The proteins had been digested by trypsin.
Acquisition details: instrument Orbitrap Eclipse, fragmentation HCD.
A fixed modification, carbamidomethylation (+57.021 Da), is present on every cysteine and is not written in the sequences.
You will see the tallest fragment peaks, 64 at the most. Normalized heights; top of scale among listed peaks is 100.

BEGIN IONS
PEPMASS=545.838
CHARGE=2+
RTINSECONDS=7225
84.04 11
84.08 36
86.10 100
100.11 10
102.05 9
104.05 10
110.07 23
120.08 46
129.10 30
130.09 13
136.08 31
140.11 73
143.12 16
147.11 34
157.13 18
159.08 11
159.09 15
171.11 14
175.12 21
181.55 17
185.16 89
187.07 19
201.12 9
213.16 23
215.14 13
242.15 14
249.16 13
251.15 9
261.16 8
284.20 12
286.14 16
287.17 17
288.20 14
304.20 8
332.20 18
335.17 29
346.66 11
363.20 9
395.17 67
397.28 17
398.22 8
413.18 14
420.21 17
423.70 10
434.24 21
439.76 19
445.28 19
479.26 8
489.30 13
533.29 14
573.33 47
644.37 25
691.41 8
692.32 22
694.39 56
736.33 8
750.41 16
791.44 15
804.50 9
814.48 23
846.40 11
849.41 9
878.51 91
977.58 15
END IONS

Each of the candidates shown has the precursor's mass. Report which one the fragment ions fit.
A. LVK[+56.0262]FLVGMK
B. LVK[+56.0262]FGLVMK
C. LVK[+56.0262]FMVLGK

Best fit: A

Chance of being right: 90%
Annotation:
mz,ion
147.11,y1
335.17,y3
434.24,y4
694.39,y6
878.51,y7
439.76,y7 2+
977.58,y8
489.30,y8 2+
213.16,b2
397.28,b3
129.10,y1-H2O
130.09,y1-NH3
185.16,a2
445.28,int(K[+56.0262]FL)
84.08,K-NH3 immonium
86.10,L/I immonium
104.05,M immonium
120.08,F immonium